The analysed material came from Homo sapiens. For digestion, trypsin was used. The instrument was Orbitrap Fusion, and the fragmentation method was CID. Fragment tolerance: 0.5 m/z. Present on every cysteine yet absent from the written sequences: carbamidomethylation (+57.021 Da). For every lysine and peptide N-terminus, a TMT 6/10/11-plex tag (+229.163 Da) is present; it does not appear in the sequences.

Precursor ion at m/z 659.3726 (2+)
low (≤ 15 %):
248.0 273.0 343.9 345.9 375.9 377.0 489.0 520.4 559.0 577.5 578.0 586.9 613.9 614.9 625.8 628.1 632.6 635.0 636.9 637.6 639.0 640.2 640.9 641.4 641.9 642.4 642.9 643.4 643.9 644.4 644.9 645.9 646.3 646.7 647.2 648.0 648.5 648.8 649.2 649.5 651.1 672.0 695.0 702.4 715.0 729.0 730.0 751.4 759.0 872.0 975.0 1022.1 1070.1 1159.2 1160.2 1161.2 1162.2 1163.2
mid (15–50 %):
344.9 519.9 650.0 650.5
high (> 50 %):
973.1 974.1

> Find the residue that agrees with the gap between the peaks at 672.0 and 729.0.
The spacing of 57.0 matches glycine (G), whose residue mass is 57.0.

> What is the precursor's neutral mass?
1316.731 Da. Working: subtract the proton mass 1.00728 from the m/z, then multiply by 2.

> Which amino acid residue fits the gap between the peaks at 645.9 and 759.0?
A difference of 113.1 is observed; it matches leucine or isoleucine (L/I), residue mass 113.1.

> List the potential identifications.
DTLLGPGRPY (95%)

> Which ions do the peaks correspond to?
y6 at 645.9, y7 at 759.0, y8 at 872.0, y9 at 973.1, b1 at 344.9, b3 at 559.0, b4 at 672.0, b5 at 729.0, b8^2 at 519.9, b8-NH3 at 1022.1, a4 at 643.9, prec-H2O^2 at 650.0, b5 isotope at 730.0, y9 isotope at 974.1

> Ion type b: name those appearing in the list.
b1, b3, b4, b5 and b8.